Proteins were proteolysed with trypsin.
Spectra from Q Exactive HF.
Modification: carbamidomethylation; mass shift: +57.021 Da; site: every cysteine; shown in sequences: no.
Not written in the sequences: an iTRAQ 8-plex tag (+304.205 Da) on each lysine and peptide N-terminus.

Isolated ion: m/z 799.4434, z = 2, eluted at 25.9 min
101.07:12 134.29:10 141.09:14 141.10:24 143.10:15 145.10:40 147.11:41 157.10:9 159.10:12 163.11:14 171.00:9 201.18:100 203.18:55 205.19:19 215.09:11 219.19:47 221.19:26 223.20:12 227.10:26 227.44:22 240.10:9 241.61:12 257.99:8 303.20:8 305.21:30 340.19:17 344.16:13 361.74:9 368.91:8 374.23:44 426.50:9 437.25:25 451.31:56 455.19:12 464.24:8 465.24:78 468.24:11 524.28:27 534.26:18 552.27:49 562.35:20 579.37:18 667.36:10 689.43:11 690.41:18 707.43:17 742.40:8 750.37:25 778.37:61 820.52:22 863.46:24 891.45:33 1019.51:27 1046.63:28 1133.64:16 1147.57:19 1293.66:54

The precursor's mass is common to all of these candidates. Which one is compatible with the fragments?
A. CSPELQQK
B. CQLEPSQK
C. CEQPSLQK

CSPELQQK, option A. How many b and y ions match? 11 for A, 6 for B and 6 for C.

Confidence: 0.99
Fragment assignments: 101.07: imm Q | 305.21: tag ion | 437.25: a1 | 451.31: y1 | 465.24: b1 | 468.24: int(PELQ) | 524.28: a2 | 534.26: b2-18 | 552.27: b2 | 562.35: y2-17 | 579.37: y2 | 690.41: y3-17 | 707.43: y3 | 750.37: a4 | 778.37: b4 | 820.52: y4 | 863.46: a5 | 891.45: b5 | 1019.51: b6 | 1133.64: y7 | 1147.57: b7